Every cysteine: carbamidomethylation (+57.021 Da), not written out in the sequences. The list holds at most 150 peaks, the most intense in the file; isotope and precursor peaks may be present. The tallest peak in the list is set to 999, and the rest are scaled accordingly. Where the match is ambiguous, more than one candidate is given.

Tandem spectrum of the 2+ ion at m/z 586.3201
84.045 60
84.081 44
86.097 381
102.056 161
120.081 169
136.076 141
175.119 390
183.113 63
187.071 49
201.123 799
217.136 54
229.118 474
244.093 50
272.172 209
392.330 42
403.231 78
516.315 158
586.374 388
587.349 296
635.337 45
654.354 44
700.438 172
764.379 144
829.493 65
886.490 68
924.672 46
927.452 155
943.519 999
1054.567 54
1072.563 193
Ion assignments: 175.119 y1+ +R, 403.231 y3+ +LD, 516.315 y4+ +L, 700.438 y6+ +LA, 886.490 y8+ +GE, 943.519 y9+ +G, 1072.563 y10+ +E, 229.118 b2+ +VE, 1054.567 y10-H2O+, 201.123 a2+, 187.071 internal-EG, 244.093 internal-EGG, 84.045 imm E-H2O, 86.097 imm L/I, 102.056 imm E
Ranked matches:
1) VEGGELALLDR: 0.99
Precursor error: +1.0 ppm
Backbone bonds with an ion: 7 of 10
Observed mass: 1170.626 Da
Residues whose order the peaks leave open: G4-E5, L6-A7, L9-D10

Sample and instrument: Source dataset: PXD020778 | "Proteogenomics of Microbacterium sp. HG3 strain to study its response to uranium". The sample comes from Microbacterium sp. The proteins underwent trypsin digestion. Instrument: Q Exactive HF.